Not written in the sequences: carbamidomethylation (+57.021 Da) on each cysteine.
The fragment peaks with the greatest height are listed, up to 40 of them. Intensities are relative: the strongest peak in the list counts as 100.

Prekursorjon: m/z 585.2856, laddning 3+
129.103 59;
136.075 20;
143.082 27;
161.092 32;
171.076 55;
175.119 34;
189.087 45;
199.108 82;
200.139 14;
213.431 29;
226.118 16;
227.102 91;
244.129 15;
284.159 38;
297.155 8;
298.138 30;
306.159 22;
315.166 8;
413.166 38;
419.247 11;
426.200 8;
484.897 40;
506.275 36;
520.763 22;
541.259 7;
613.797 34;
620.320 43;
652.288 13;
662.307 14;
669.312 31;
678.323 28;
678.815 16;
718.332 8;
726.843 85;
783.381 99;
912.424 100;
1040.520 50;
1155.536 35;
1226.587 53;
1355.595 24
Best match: STLPEADKEYNSIMR 99%
Formula: C74H120N20O27S
Calculated mass: 1752.8352 Da
Mass error: -0.2 ppm
Share of listed intensity explained: 84%
Bond coverage: 13 of 14
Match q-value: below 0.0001
Protein match: F-actin cross-linking protein (DPMN_090261, A0A9D4KXE1)
Residues: 555-569
Taxon: Dreissena polymorpha
Measured neutral mass: 1752.835 Da
Matched peaks: 175.119: y1, 306.159: y2, 419.247: y3, 506.275: y4, 620.320: y5, 783.381: y6, 912.424: y7, 1040.520: y8, 520.763: y8^2+, 1155.536: y9, 1226.587: y10, 613.797: y10^2+, 678.323: y11^2+, 726.843: y12^2+, 484.897: y12^3+, 189.087: b2, 669.312: y11-H2O^2+, 718.332: y12-NH3^2+, 171.076: b2-H2O, 284.159: b3-H2O, 161.092: a2, 199.108: int(PE-CO), 227.102: int(PE), 244.129: int(DK), 298.138: int(PEA), 315.166: int(ADK), 413.166: int(PEAD), 541.259: int(PEADK), 136.075: Imm-Y

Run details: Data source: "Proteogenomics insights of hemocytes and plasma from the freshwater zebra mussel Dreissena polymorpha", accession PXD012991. The sample was obtained from Dreissena polymorpha. Protein cleavage by trypsin. Instrument for these spectra: Q Exactive.